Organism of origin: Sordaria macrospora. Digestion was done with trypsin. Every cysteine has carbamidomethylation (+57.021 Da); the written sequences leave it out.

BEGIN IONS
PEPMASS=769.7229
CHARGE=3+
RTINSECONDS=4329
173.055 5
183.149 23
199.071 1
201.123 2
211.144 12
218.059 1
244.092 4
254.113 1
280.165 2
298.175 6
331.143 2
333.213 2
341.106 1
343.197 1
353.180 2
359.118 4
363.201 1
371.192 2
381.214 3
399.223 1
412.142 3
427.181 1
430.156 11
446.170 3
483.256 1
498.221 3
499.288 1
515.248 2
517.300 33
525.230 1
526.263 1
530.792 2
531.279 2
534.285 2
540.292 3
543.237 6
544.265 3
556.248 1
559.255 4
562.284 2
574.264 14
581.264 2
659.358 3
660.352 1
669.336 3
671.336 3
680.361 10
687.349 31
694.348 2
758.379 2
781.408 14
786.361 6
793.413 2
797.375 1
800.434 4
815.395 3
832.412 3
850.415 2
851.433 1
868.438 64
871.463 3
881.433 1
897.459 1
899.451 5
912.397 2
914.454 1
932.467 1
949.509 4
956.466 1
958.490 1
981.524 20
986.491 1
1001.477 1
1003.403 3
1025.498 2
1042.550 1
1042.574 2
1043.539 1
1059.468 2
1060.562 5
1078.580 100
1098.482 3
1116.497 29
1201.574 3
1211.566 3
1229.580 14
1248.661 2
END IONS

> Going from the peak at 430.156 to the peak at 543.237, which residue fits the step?
That is a gap of 113.081, so it matches leucine or isoleucine (L/I) (residue mass 113.084).

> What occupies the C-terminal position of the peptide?
K = lysine.

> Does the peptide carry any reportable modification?
No, nothing to report.

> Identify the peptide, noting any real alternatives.
DGADAIKDLCGLPLSTYPSSVK
Estimated confidence: 0.99

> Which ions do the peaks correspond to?
mz,ion
173.055,b2
183.149,internal LP-CO
201.123,internal LS
211.144,internal LP
218.059,internal CG
244.092,b3
280.165,internal PLS-H2O
298.175,internal PLS
331.143,internal LCG
333.213,y3
341.106,b4-H2O
359.118,b4
371.192,internal ADAI
399.223,internal PLST
412.142,b5-H2O
430.156,b5
446.170,internal DLCG
499.288,y5-H2O
515.248,a6
517.300,y5
525.230,b6-H2O
530.792,y10-H2O^2
531.279,y10-NH3^2
543.237,b6
562.284,internal PLSTY
671.336,b7
680.361,y6
781.408,y7
786.361,b8
868.438,y8
881.433,b9-H2O
899.451,b9
981.524,y9
1059.468,b10
1060.562,y10-H2O
1078.580,y10
1098.482,b11-H2O
1116.497,b11
1211.566,b12-H2O
1229.580,b12

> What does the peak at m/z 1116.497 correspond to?
The peak at m/z 1116.497 is b11: the first 11 residues (DGADAIKDLCG), charge 1+.